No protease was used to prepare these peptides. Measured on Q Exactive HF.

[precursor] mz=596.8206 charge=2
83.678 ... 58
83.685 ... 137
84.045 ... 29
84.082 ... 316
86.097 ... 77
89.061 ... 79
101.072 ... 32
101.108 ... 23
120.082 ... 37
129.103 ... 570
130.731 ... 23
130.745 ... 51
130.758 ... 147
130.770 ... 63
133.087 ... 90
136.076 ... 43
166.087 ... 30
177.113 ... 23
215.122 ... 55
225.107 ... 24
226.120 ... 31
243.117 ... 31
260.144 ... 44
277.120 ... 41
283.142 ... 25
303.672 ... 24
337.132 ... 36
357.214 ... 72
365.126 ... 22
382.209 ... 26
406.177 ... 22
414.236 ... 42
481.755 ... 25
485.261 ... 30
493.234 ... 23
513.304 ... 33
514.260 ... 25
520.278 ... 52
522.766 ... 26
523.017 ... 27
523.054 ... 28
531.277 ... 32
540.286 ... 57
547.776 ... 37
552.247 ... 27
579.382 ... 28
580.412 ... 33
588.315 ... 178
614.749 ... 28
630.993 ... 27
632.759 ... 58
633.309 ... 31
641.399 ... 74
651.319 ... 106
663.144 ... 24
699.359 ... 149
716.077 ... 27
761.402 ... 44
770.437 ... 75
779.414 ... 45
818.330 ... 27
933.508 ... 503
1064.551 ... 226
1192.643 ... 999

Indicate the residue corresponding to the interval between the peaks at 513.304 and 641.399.
Gap of 128.095 observed, consistent with residue mass 128.095 for lysine (K).

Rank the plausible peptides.
KMYEKVGPQL
P(correct): 0.90

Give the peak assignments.
- y3, 357.214
- y4, 414.236
- y5, 513.304
- y6, 641.399
- y7, 770.437
- y8, 933.508
- y9, 1064.551
- b2, 260.144
- b4, 552.247
- b6, 779.414
- b9++, 531.277
- b2-NH3, 243.117
- b3-NH3, 406.177
- b6-H2O, 761.402
- b9-NH3++, 522.766
- a1, 101.108
- parent-NH3++, 588.315
- parent, 1192.643
- internal GPQ, 283.142
- internal VGPQ, 382.209
- internal YEKV, 520.278
- Imm-E-H2O, 84.045
- Imm-K-NH3, 84.082
- Imm-L/I, 86.097
- Imm-Q, 101.072
- Imm-Y, 136.076